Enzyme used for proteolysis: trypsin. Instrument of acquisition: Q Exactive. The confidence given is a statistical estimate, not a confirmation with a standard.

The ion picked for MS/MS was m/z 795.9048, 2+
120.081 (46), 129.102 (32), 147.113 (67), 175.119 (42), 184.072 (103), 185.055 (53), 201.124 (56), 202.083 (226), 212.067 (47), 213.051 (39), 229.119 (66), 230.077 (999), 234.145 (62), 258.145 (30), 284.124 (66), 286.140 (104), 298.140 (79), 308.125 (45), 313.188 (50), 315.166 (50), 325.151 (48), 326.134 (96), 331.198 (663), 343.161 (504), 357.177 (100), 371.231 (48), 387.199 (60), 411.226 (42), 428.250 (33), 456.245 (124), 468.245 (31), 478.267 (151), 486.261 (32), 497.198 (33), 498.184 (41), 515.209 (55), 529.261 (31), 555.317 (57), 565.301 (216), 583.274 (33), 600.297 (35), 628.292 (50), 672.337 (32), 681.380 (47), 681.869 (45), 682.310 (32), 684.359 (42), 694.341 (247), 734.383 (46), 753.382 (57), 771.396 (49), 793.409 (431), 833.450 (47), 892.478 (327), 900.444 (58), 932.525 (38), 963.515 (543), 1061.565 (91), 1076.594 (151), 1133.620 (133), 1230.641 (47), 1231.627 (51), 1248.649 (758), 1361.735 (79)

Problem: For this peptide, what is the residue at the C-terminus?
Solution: The residue is lysine (K).

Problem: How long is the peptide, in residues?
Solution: Its length is 15 residues.

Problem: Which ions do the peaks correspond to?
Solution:
ion	m/z
y1	147.113
y2	234.145
y3	331.198
y4	478.267
y5	565.301
y6	694.341
y7	793.409
y8	892.478
y9	963.515
y10	1076.594
y11	1133.620
y12	1248.649
y13	1361.735
b2	230.077
b3	343.161
b5	515.209
b6	628.292
y1-18	129.102
y3-18	313.188
y12-18	1230.641
y12-17	1231.627
b2-18	212.067
b2-17	213.051
b3-18	325.151
b3-17	326.134
b5-18	497.198
b5-17	498.184
b7-17	682.310
a2	202.083
a3	315.166
a6	600.297
int(DL-28)	201.124
int(DL)	229.119
int(LDG)	286.140
int(DGLA)	357.177
F immonium	120.081

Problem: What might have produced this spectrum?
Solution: NDLDGLAVVESFPSK
Probability: 0.99
Not ruled out: none

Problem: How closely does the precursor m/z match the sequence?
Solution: By calculation the m/z is 795.9041, which means an error of +0.8 ppm.

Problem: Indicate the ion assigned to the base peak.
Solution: The ion observed at m/z 230.077 is b2. It represents the first 2 residues (ND), charge 1+.